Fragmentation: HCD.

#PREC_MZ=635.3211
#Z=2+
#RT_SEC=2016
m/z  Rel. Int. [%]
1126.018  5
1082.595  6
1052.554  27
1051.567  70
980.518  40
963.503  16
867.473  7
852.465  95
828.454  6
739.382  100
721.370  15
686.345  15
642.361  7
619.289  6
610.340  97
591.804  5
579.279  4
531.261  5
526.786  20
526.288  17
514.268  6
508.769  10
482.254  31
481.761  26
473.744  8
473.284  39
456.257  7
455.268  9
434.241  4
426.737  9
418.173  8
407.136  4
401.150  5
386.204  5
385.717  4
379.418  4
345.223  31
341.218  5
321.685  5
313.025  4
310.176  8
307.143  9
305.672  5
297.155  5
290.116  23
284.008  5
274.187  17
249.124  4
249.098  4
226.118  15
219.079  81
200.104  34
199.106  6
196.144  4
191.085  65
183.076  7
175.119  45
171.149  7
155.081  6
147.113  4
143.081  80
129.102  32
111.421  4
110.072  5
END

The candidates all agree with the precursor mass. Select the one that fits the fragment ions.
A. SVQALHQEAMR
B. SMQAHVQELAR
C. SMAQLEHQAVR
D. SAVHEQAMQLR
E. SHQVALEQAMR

Pick C, SMAQLEHQAVR.

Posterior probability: 0.99
Fragment ions: 110.07 is imm. H; 175.12 is y1; 191.09 is a2; 200.10 is int. AQ; 219.08 is b2; 274.19 is y2; 290.12 is b3; 305.67 is y5^2; 345.22 is y3; 401.15 is b4-NH3; 418.17 is b4; 426.74 is y7^2; 455.27 is y4-H2O; 456.26 is y4-NH3; 473.28 is y4; 481.76 is y8-H2O^2; 482.25 is y8-NH3^2; 526.29 is y9^2; 526.79 is y9^2 isotope; 531.26 is b5; 591.80 is y10^2; 610.34 is y5; 721.37 is y6-H2O; 739.38 is y6; 852.47 is y7; 963.50 is y8-NH3; 980.52 is y8; 1051.57 is y9